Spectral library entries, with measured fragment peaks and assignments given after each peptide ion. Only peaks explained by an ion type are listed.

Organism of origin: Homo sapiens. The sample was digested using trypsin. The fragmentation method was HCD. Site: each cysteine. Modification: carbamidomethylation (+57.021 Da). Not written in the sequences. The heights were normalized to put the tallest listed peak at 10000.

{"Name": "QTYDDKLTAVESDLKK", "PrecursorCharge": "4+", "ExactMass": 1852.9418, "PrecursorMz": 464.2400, "peaks": [[129.10, 10000, "y1-H2O+"], [130.09, 1589, "y1-NH3+"], [136.08, 8257, "Imm-Y"], [147.11, 2175, "y1+"], [194.65, 1927, "y3++"], [212.10, 1096, "b2-H2O+"], [275.21, 2305, "y2+"], [295.68, 1761, "y5++"], [351.20, 2554, "y6-H2O++"], [388.29, 2781, "y3+"], [490.19, 3013, "b4-H2O+"], [503.32, 1849, "y4+"], [509.75, 1831, "b9-H2O++"], [590.35, 8369, "y5+"], [605.22, 1620, "b5-H2O+"], [701.38, 3101, "y6-H2O+"], [719.40, 8037, "y6+"], [818.46, 3188, "y7+"], [889.50, 1127, "y8+"], [990.56, 1086, "y9+"]]}
Chance of being right: 90%

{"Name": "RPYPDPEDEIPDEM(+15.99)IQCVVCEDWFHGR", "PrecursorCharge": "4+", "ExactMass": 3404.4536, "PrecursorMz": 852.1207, "peaks": [[120.08, 2224, "Imm-F"], [133.04, 620, "Imm-C(cam)"], [136.08, 616, "Imm-Y"], [175.12, 1459, "y1+"], [213.09, 1337, "int. PD"], [245.08, 1293, "int. ED"], [254.16, 1589, "b2+"], [342.13, 3132, "int. DPE"], [358.16, 630, "int. DEI"], [369.20, 2668, "y3+"], [417.23, 1284, "b3+"], [485.72, 1038, "b8++"], [489.16, 2192, "int. PDEM(+15.99)"], [516.27, 1620, "y4+"], [550.24, 1445, "b9++"], [602.25, 1237, "int. PDEM(+15.99)I"], [629.30, 7593, "b5+"], [702.35, 2998, "y5+"], [730.31, 1321, "int. PDEM(+15.99)IQ"], [732.81, 625, "y11++"], [788.33, 661, "y12-NH3++"], [817.37, 1628, "y6+"], [827.40, 749, "a7+"], [855.40, 1147, "b7+"], [946.41, 1343, "y7+"], [970.42, 4468, "b8+"], [1065.46, 1677, "y17-CH4SO++"], [1071.47, 1498, "a9+"], [1097.46, 1987, "y17++"], [1099.47, 10000, "b9+"], [1106.44, 3806, "y8+"], [1184.56, 1322, "a10+"], [1205.51, 2430, "y9+"], [1212.55, 2715, "b10+"], [1304.59, 1160, "y10+"], [1464.61, 2286, "y11+"], [1592.67, 2159, "y12+"], [1705.77, 640, "y13+"]]}
Chance of being right: 99%